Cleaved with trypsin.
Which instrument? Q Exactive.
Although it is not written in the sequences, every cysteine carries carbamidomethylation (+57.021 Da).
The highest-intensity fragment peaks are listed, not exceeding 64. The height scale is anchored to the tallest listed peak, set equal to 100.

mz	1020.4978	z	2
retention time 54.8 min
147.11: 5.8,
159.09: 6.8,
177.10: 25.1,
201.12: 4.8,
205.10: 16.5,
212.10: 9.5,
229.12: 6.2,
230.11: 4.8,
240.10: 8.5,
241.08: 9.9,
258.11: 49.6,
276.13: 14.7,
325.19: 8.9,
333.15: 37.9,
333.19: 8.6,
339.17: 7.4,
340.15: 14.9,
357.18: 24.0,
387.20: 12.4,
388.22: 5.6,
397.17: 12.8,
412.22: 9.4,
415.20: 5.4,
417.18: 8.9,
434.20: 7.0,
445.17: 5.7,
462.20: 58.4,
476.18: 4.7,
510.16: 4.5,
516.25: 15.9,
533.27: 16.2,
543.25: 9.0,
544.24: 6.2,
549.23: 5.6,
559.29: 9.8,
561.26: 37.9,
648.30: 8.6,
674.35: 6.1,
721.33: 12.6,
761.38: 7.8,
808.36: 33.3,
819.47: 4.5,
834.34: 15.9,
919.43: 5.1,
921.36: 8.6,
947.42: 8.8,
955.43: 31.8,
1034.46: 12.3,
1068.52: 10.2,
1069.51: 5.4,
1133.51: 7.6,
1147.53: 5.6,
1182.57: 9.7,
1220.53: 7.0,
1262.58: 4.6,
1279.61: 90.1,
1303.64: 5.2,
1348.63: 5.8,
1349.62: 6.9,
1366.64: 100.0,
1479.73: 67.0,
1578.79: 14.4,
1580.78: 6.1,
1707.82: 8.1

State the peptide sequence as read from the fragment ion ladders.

Precursor: m/z 1020.4978; charge: 2+; neutral mass: 2038.981 Da.

The y ions, taken from the C-terminus, build up from water plus a proton (19.018):
y1 147.11: +128.09 = K
y2 333.19: +186.08 = W
y 721.33: +388.14 = a gap of unknown composition
y 808.36: +87.03 = S
y 955.43: +147.07 = F
y 1068.52: +113.09 = L/I
y 1182.57: +114.05 = N
y 1279.61: +97.04 = P
y 1366.64: +87.03 = S
y 1479.73: +113.09 = L/I
y 1578.79: +99.06 = V
Between the last y ion and the whole peptide (MH+): 461.20 = a gap of unknown composition

With a proton (1.007) as the starting point, the b ladder from the N-terminus reads:
b2 205.10: +204.09 = maybe F + G; order not shown
b3 333.15: +128.05 = Q
b4 462.20: +129.05 = E
b5 561.26: +99.06 = V
b6 674.35: +113.09 = L/I
b7 761.38: +87.03 = S

Result: [204.09 Da]QEVLSPNLFS[388.14 Da]WK, incomplete where a mass is shown. L is written for L/I.

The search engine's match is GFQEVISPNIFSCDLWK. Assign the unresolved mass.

GF accounts for the 204.09 gap (calc. 204.090).
C[Carbamidomethyl]DL accounts for the 388.14 gap (calc. 388.142).
Calculated mass 2038.982 Da; observed 2038.981 Da.

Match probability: 99%
Fragment assignments: 147.11 y1; 159.09 W immonium; 177.10 a2; 201.12 internal IS; 205.10 b2; 212.10 internal PN; 229.12 internal EV; 230.11 internal QE-28; 240.10 internal QE-18; 258.11 internal QE; 276.13 internal FQ; 325.19 internal PNI; 333.15 b3; 333.19 y2; 339.17 internal QEV-18; 357.18 internal QEV; 412.22 internal ISPN; 415.20 internal DLW; 434.20 a4; 445.17 b4-17; 462.20 b4; 476.18 internal SCDL; 510.16 internal FSCD; 533.27 a5; 543.25 b5-18; 544.24 b5-17; 561.26 b5; 674.35 b6; 721.33 y5; 761.38 b7; 808.36 y6; 955.43 y7; 1068.52 y8; 1182.57 y9; 1262.58 y10-17; 1279.61 y10; 1348.63 y11-18; 1349.62 y11-17; 1366.64 y11; 1479.73 y12; 1578.79 y13; 1707.82 b15